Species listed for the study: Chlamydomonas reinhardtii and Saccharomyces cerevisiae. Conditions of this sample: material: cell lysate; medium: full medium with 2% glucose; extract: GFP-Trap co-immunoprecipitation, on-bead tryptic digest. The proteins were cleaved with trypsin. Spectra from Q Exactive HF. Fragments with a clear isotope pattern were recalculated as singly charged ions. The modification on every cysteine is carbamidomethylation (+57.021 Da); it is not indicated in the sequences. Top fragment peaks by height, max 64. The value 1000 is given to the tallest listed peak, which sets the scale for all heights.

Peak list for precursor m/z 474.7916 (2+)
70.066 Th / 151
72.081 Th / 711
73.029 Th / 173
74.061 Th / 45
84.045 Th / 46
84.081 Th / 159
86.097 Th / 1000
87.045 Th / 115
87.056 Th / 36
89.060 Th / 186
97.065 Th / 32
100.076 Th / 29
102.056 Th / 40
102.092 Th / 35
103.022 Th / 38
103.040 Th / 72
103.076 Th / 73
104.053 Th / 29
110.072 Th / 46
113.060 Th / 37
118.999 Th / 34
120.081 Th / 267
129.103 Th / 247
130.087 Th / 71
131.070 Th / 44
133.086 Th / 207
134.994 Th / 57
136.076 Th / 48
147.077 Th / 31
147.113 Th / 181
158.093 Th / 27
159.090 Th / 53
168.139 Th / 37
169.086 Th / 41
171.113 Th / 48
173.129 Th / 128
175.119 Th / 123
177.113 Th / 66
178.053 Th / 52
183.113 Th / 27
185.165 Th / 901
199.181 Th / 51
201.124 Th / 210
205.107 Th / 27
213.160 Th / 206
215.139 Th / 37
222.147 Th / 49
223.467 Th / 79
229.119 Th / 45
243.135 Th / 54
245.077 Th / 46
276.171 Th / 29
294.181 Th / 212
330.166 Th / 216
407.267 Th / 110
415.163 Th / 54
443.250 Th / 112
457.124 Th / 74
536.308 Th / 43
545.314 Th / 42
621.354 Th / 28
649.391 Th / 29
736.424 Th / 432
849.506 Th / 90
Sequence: VLSLELFK
Assignment confidence: 0.99
Competing matches: none
Formula: C46H77N9O12
Calculated monoisotopic mass: 947.5692 Da
Backbone bonds with an ion: 7 of 7
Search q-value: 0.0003
Residues the ladder does not order: none
Marked peaks: y1 = 147.113; y2 = 294.181; y3 = 407.267; y4 = 536.308; y5 = 649.391; y6 = 736.424; y7 = 849.506; b2 = 213.160; y1-H2O = 129.103; y1-NH3 = 130.087; y2-H2O = 276.171; a2 = 185.165; internal LS-CO = 173.129; internal LS-H2O = 183.113; internal LS = 201.124; internal LE-CO = 215.139; internal LE = 243.135; internal SLE = 330.166; internal LSLE = 443.250; Imm-V = 72.081; Imm-E-H2O = 84.045; Imm-K-NH3 = 84.081; Imm-L/I = 86.097; Imm-E = 102.056; Imm-F = 120.081